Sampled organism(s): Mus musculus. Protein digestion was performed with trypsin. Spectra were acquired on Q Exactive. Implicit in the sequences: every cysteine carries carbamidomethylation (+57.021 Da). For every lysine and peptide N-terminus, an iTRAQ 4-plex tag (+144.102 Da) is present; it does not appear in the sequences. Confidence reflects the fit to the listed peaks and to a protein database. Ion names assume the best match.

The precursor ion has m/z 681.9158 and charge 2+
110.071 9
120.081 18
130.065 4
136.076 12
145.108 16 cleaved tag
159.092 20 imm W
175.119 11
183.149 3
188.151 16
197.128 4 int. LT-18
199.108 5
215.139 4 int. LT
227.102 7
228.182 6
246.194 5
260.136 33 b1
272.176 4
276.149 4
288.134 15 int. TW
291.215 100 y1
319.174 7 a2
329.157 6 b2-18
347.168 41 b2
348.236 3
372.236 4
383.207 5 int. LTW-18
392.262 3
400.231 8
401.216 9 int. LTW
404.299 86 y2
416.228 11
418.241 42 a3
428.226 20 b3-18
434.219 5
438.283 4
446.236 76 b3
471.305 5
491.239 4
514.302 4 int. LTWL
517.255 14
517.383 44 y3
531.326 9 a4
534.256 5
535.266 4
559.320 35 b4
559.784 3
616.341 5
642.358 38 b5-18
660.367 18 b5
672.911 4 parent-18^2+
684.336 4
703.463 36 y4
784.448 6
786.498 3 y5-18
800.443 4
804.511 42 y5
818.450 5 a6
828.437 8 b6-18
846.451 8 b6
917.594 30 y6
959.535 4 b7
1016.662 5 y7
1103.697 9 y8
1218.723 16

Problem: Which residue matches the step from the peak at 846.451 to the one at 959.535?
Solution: Here the gap is 113.084, a match for leucine or isoleucine (L/I) with its residue mass of 113.084.

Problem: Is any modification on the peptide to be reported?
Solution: No.

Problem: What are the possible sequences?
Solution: DSVLTWLLK
How sure: 0.99
Next best: none close

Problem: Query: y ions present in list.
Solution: y1, y2, y3, y4, y5, y6, y7 and y8.

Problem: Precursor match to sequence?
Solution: Calculated m/z: 681.9154; error: +0.6 ppm.

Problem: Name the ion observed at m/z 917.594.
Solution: The peak at m/z 917.594 belongs to y6, i.e. the last 6 residues (LTWLLK), charge 1+.

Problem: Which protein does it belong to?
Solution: Kinesin-like protein KIF1C (Kif1c, O35071), residues 302 to 310; it is shared, with other genes numbering 4.